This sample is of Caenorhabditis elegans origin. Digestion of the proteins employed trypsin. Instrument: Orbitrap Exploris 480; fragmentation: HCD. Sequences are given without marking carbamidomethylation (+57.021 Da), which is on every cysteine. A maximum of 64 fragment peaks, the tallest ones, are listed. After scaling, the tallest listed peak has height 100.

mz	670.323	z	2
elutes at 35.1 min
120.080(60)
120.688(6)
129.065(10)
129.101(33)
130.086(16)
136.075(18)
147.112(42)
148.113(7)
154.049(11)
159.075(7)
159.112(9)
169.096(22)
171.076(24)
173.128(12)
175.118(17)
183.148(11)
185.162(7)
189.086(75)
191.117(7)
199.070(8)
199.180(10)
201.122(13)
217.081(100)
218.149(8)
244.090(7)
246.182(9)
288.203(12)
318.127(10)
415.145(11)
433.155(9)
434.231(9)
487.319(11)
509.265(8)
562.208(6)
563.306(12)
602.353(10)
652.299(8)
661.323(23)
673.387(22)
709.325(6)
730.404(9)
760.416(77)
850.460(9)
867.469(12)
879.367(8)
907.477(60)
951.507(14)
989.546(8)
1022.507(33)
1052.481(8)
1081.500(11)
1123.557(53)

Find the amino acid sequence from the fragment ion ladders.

Precursor (2+) at m/z 670.323: neutral mass 1338.631 Da.

The y ladder begins at 19.018 (water plus a proton) and is read from the C-terminus:
y1 147.112: +128.094 = K
y2 246.182: +99.070 = V
y4 487.319: +241.137 = possibly L/I + Q
y5 602.353: +115.034 = D
y6 673.387: +71.034 = A
y7 760.416: +87.029 = S
y8 907.477: +147.061 = F
y9 1022.507: +115.030 = D
y10 1123.557: +101.050 = T
Last y ion to whole peptide (MH+): 216.08 = possibly D + T, or E + S

b ions in order from the N-terminus, measured from a proton (1.007):
b2 217.081: +216.074 = possibly D + T, or E + S
b3 318.127: +101.046 = T
b4 433.155: +115.028 = D

Together the steps give [gap 216.074]TDFSAD[gap 241.137]VK, with each open stretch written as its mass.

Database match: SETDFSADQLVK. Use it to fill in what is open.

216.074: SE, 216.075 by calculation
241.137: QL, 241.143 by calculation
Total: 1338.630 Da calculated, 1338.631 Da from the precursor.

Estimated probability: 99%
Peak assignments: 120.080 imm(F); 129.101 y1-H2O; 130.086 y1-NH3; 147.112 y1; 148.113 y1 13C; 159.075 int. SA; 189.086 a2; 199.070 b2-H2O; 217.081 b2; 244.090 int. DQ; 246.182 y2; 318.127 b3; 415.145 b4-H2O; 433.155 b4; 487.319 y4; 562.208 b5-H2O; 602.353 y5; 661.323 prec-H2O++; 673.387 y6; 760.416 y7; 907.477 y8; 1022.507 y9; 1123.557 y10